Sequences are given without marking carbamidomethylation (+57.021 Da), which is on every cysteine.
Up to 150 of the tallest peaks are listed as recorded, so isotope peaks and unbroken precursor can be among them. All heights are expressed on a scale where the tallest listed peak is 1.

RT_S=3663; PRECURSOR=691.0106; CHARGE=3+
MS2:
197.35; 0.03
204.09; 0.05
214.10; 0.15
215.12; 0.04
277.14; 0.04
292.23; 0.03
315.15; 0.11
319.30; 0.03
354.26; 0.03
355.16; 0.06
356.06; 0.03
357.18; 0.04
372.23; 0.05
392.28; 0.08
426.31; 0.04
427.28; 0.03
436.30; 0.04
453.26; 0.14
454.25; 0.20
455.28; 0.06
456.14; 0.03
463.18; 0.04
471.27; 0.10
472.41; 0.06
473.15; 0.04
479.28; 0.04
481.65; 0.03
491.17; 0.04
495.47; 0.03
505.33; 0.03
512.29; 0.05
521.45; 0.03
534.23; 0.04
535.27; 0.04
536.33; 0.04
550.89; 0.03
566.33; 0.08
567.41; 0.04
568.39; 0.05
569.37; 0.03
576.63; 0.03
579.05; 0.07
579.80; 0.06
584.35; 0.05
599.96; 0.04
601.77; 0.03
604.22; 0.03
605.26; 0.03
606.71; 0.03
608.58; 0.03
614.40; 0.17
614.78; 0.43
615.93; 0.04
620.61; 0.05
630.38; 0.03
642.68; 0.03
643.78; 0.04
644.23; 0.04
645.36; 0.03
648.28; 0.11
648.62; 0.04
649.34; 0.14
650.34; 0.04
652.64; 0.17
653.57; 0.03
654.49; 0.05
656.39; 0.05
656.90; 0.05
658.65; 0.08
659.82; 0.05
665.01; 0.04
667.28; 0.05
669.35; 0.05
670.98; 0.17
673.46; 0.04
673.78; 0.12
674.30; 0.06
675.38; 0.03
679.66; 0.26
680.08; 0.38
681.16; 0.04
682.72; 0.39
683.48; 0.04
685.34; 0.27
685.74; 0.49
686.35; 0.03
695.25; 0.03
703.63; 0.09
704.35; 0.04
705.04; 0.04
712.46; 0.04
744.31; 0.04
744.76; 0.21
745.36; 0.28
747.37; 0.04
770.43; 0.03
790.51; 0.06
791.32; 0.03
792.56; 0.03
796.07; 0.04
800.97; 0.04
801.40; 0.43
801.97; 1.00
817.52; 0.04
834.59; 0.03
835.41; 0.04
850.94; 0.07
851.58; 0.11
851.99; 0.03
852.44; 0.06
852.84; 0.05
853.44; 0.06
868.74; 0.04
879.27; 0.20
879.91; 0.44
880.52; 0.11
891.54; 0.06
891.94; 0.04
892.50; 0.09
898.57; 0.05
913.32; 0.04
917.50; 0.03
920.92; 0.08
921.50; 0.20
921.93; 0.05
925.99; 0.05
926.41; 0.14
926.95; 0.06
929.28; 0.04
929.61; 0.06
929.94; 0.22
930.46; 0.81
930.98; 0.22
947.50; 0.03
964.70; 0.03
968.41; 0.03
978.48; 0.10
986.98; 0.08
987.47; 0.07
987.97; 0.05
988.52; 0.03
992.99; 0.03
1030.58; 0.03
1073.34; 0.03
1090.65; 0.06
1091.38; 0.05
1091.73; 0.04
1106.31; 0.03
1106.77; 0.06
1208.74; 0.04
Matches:
  VNTGVLTTEGAGHSVISEDGK, probability 0.99
PTMs: none | Formula: C86H143N25O34 | Calculated monoisotopic mass: 2070.0229 Da | Precursor error: -6.2 ppm | Matched intensity: 15% | Bonds covered: 10 of 20 | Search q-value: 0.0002 | Protein's organism: Prymnesium parvum | Precursor neutral mass: 2070.010 Da
Assigned peaks: 929.94 [y19++], 744.76 [y15++], 454.25 [b5-NH3], 879.27 [y18++], 214.10 [b2], 453.26 [b5-H2O], 648.28 [y6], 315.15 [b3], 471.27 [b5], 703.63 [b15-H2O++], 986.98 [y20++], 566.33 [b6-H2O], 455.28 [b5-NH3 isotope], 372.23 [b4], 204.09 [y2], 584.35 [b6], 747.37 [y7], 567.41 [b6-H2O isotope], 535.27 [y5]

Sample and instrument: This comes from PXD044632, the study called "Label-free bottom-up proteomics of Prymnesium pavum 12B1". The sample was taken from Prymnesium parvum. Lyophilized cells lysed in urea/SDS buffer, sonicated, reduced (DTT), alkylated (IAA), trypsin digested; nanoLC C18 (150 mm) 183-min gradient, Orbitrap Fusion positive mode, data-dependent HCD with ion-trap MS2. Experimental condition: strain: 12B1; material: lyophilized cell pellet; extract: tryptic peptides (urea/SDS lysate). Protease used: trypsin. Instrument used: Orbitrap Fusion. Fragmentation used: CID. Fragment tolerance: 0.5 m/z.